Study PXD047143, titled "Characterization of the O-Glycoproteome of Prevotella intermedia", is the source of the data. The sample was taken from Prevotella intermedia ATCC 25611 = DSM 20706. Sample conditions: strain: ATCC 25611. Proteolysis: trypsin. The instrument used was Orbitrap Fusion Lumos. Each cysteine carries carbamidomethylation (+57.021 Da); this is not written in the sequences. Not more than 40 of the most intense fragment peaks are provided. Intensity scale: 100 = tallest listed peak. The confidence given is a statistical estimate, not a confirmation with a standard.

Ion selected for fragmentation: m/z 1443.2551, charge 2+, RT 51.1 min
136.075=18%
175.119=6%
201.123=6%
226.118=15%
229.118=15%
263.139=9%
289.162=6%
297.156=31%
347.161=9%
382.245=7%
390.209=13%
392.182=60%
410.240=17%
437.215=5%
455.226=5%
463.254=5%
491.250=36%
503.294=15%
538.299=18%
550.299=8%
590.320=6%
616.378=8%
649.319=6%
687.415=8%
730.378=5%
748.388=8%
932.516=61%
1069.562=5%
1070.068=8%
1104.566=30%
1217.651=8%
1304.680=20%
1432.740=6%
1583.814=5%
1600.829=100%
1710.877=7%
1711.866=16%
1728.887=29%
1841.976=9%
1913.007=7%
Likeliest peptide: DIYVVGTPQAIQPAQSIGN(+0.98)GSTALLTNR - 98%
Mods: deamidation on N19
Monoisotopic mass: 2884.4931 Da
Error: +0.9 ppm
Share of listed intensity explained: 94%
Backbone bonds with an ion: 20 of 27
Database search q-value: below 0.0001
Neutral mass: 2884.496 Da
Stretches of unproven order: D1-I2, G6-T7, P8-Q9, P13-A14, G18-N19, G20-T22
Marked peaks: 1600.829 (y16) | 932.516 (y9) | 392.182 (b3) | 491.250 (b4) | 297.156 (internal PQA) | 1104.566 (y11) | 1728.887 (y17) | 1304.680 (y13) | 538.299 (internal PQAIQ) | 136.075 (Y immonium) | 410.240 (internal PQAI) | 1711.866 (y17-NH3) | 229.118 (b2) | 226.118 (internal PQ) | 503.294 (y4) | 390.209 (y3) | 1841.976 (y18) | 263.139 (internal YV) | 616.378 (y5) | 1217.651 (y12) | 687.415 (y6) | 748.388 (b7) | 1070.068 (y21^2 M+1) | 1710.877 (y17-H2O) | 1913.007 (y19) | 590.320 (b5) | 1432.740 (y14) | 201.123 (a2) | 175.119 (y1) | 289.162 (y2) | 1583.814 (y16-NH3) | 463.254 (a4) | 730.378 (b7-H2O) | 1069.562 (y21^2)